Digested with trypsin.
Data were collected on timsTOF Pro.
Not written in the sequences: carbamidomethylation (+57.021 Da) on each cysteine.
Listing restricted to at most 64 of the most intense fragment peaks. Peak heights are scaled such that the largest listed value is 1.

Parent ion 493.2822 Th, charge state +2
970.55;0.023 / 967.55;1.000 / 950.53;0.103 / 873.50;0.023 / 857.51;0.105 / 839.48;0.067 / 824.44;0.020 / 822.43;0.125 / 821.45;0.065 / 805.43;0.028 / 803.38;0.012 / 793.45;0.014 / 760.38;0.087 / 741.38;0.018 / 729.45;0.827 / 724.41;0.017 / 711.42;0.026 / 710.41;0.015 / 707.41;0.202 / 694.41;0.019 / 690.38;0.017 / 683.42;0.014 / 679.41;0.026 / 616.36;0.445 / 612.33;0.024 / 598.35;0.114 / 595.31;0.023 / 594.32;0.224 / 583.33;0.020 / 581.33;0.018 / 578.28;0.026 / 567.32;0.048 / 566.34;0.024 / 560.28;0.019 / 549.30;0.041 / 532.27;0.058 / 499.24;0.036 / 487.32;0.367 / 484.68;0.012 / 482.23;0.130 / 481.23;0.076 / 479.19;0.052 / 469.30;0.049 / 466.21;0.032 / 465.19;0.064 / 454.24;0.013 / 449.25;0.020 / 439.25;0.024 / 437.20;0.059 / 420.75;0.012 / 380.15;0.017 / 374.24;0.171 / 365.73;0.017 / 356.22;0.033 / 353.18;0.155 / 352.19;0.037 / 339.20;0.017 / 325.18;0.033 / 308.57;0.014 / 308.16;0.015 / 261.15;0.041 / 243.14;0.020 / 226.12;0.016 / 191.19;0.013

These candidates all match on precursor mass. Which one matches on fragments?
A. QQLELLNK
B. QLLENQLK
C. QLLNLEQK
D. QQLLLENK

QQLELLNK, labeled A. Matches (b and y ions) = 8 for A, 1 for B, 1 for C and 4 for D.

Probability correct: 99%
Peak labels: 729.45 is y6, 616.36 is y5, 487.32 is y4, 594.32 is b5-H2O, 707.41 is b6-H2O, 374.24 is y3, 353.18 is b3-NH3, 482.23 is b4-NH3, 822.43 is b7-NH3, 598.35 is y5-H2O, 857.51 is y7, 481.23 is b4-H2O, 821.45 is b7-H2O, 469.30 is LELL internal, 261.15 is y2, 352.19 is b3-H2O, 499.24 is b4, 356.22 is y6-H2O(2+), 612.33 is b5, 595.31 is b5-NH3